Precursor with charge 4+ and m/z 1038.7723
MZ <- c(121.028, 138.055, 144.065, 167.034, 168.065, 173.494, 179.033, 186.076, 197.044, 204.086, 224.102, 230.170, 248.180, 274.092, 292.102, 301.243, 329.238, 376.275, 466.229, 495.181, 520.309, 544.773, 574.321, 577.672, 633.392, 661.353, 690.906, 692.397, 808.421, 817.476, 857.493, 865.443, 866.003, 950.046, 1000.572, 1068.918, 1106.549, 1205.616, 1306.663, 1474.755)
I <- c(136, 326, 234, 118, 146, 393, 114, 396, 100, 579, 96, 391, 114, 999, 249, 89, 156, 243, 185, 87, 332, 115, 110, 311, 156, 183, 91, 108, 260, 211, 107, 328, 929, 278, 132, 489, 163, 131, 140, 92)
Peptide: [+229.1629]-VMNSFGPSGVTPAPPGVDILPPSRPEK[+229.1629], carrying O-linked sugar of composition HexNAc1Hex1NeuAc2 (+947.323 Da) at an undetermined site [0.90]
Measured neutral mass: 4151.060 Da
Peak assignments:
* 138.06 = HexNAc fragment
* 144.07 = HexNAc fragment
* 168.07 = HexNAc-2H2O
* 186.08 = HexNAc-H2O
* 204.09 = HexNAc
* 230.17 = whole tag
* 274.09 = NeuAc-H2O
* 292.10 = NeuAc
* 301.24 = a1
* 329.24 = b1
* 376.28 = y1
* 466.23 = internal PPGVD
* 520.31 = y7(2+)
* 574.32 = b3
* 577.67 = y14(3+)
* 633.39 = y9(2+)
* 661.35 = b4
* 690.91 = y10(2+)
* 808.42 = b5
* 817.48 = y13(2+)
* 857.49 = y14-17(2+)
* 865.44 = b6
* 866.00 = y14(2+)
* 950.05 = y16(2+)
* 1000.57 = y17(2+)
* 1068.92 = Y0(3+)
* 1106.55 = b9
* 1205.62 = b10
* 1306.66 = b11
* 1474.76 = b13

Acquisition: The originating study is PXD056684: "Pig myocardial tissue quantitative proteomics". Biological source: Sus scrofa domesticus. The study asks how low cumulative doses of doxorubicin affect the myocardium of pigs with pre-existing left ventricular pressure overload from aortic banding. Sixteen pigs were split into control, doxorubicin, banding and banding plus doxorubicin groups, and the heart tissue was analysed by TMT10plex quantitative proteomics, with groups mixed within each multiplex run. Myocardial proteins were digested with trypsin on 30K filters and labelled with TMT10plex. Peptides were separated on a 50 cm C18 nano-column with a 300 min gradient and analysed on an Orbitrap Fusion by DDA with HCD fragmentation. Sample details: strain: Large White; material: myocardial tissue. Digestion: trypsin. Mass spectrometer Orbitrap Fusion, fragmentation HCD.